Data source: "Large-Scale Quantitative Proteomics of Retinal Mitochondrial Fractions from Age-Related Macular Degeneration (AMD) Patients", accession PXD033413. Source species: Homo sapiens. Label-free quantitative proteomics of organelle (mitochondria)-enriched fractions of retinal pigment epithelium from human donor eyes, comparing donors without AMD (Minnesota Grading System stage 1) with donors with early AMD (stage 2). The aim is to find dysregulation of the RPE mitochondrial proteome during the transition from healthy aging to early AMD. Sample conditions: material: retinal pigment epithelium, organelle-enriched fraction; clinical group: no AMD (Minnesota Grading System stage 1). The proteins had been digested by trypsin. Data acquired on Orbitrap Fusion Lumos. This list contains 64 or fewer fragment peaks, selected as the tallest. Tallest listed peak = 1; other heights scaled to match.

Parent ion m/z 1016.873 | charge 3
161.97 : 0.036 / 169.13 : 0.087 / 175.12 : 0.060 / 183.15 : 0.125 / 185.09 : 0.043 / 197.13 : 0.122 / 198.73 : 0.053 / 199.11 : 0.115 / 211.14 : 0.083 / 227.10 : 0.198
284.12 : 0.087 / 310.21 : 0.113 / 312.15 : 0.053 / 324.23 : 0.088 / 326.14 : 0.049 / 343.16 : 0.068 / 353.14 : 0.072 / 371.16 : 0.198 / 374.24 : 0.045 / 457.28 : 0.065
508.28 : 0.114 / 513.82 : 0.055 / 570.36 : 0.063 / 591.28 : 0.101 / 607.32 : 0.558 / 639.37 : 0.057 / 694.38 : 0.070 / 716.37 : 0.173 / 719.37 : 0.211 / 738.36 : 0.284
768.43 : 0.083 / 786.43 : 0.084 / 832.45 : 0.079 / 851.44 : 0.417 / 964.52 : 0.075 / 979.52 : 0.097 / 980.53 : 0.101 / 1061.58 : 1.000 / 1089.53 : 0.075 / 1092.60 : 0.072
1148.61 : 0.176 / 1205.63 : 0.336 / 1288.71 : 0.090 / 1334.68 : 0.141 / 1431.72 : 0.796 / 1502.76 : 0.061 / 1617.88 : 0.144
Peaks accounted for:
175.12  y1 +R
607.32  y5
738.36  y6 +M
851.44  y7 +L
964.52  y8 +I
1061.58  y9 +P
1148.61  y10 +S
1205.63  y11 +G
1334.68  y12 +E
1431.72  y13 +P
716.37  y13²⁺
1502.76  y14 +A
639.37  b6
786.43  b7 +F
1617.88  b15
312.15  b3-H2O
508.28  b5-H2O
768.43  b7-H2O
169.13  internal-PV-CO
183.15  internal-PI-CO
185.09  internal-PS
197.13  internal-PV
199.11  internal-EP-CO
211.14  internal-PI
227.10  internal-EP
284.12  internal-PEG
310.21  internal-PVL
324.23  internal-PIL
371.16  internal-PEGS
374.24  internal-LFL
570.36  internal-PVLFL
Best match: LSEPVLFLKPSTAYAPEGSPILMPAYTR
Confidence in the match: 0.90
Mods: none | Formula: C142H222N32O40S | Monoisotopic mass: 3047.6042 Da | Share of listed intensity explained: 82% | Bond coverage: 13 of 27 | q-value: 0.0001 | Organism: Homo sapiens | Order not shown by the fragments: L1-L6, L8-Y14, P24-T27